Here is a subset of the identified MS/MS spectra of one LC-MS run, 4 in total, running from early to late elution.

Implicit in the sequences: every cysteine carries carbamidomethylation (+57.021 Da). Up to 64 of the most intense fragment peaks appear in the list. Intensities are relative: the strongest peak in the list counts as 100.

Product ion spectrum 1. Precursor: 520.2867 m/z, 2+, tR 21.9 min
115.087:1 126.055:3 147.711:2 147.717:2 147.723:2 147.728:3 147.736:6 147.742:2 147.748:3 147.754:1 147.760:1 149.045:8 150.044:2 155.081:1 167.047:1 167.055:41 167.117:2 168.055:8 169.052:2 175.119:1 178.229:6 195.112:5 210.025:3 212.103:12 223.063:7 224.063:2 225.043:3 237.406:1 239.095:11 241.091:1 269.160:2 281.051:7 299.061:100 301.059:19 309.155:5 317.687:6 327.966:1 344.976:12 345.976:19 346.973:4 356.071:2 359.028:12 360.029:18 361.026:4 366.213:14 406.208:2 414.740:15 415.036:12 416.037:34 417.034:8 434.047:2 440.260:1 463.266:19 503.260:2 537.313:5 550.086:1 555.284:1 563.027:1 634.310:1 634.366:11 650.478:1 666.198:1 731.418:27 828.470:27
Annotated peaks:
175.119  y1 +R
440.260  y4 +PPA
537.313  y5 +P
269.160  y5^2
634.366  y6 +P
317.687  y6^2
731.418  y7 +P
366.213  y7^2
828.470  y8 +P
414.740  y8^2
463.266  y9^2 +P
212.103  b3 +GGP
309.155  b4 +P
406.208  b5 +P
503.260  b6 +P
What it could be:
#1 GGPPPPPPPAR | almost certain, 99%
PTMs: none
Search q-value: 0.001
Observed mass: 1038.559 Da

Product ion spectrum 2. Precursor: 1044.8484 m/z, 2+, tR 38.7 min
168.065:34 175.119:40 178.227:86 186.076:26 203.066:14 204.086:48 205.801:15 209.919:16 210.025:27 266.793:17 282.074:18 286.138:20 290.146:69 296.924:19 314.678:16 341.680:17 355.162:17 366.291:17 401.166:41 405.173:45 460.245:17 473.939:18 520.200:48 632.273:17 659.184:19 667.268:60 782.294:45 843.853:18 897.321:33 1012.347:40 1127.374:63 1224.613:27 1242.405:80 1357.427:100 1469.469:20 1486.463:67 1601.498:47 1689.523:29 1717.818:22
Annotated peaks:
175.119  y1 +R
290.146  y2 +D
405.173  y3 +D
520.200  y4 +D
667.268  y5 +F
782.294  y6 +D
897.321  y7 +D
1012.347  y8 +D
1127.374  y9 +D
1242.405  y10 +D
1357.427  y11 +D
1486.463  y12 +E
1601.498  y13 +D
286.138  b3 +IGD
401.166  b4 +D
203.066  DS internal
What it could be:
#1 IGDDSDEDDDDDDFDDDR | almost certain, 99%
PTMs: none
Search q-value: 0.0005
Observed mass: 2087.682 Da

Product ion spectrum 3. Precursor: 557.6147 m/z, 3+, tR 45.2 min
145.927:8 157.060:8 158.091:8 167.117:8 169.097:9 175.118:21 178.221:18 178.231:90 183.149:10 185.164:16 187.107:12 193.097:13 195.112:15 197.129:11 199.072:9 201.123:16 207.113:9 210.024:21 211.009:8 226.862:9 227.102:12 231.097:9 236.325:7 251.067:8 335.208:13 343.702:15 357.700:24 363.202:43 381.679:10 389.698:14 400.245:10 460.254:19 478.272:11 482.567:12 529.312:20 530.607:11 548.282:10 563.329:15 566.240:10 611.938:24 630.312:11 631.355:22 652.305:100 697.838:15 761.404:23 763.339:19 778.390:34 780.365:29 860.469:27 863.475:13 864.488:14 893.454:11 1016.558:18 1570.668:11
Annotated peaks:
175.118  y1 +R
652.305  y6
780.365  y7 +Q
893.454  y8 +I
631.355  b5
778.390  b6 +M(ox)
389.698  b6^2
158.091  y1-17
763.339  y7-17
381.679  y7-18^2
185.164  a2
566.240  RDFM(ox) internal
What it could be:
#1 VIRDFM(ox)IQGGDFTR | highly likely, 90%
PTMs: oxidation on M6
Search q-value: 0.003
Observed mass: 1669.822 Da

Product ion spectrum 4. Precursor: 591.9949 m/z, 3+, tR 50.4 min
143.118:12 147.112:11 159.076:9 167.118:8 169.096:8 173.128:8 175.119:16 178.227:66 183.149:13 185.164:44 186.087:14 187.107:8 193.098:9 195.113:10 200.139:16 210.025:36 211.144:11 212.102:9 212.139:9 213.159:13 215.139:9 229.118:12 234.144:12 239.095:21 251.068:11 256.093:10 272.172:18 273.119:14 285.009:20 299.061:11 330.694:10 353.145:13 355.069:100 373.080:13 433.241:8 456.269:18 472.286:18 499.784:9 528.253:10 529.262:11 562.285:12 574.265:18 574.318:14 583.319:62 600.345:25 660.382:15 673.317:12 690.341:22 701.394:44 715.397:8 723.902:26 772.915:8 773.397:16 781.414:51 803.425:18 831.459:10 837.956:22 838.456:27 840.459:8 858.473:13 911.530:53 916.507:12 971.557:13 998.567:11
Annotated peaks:
147.112  y1 +K
433.241  y4 +QGT
562.285  y5 +E
690.341  y6 +Q
803.425  y7 +L
916.507  y8 +L
781.414  y13^2
837.956  y14^2 +L
213.159  b2 +VL
858.473  b7
971.557  b8 +L
673.317  y6-17
840.459  b7-18
185.164  a2
838.456  y14^2 13C
What it could be:
#1 VLETKWTLLQEQGTK | almost certain, 98%
PTMs: none
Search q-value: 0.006
Observed mass: 1772.963 Da

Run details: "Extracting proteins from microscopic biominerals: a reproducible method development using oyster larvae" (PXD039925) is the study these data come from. Sample origin: Magallana hongkongensis. Method development for extracting proteins from microscopic biominerals, using the larval shells of the Hong Kong oyster. Shell proteins were extracted and analysed by bottom-up proteomics to establish a reproducible workflow. Proteolysis was carried out with trypsin. Fragmentation: HCD; instrument: Orbitrap Fusion Lumos.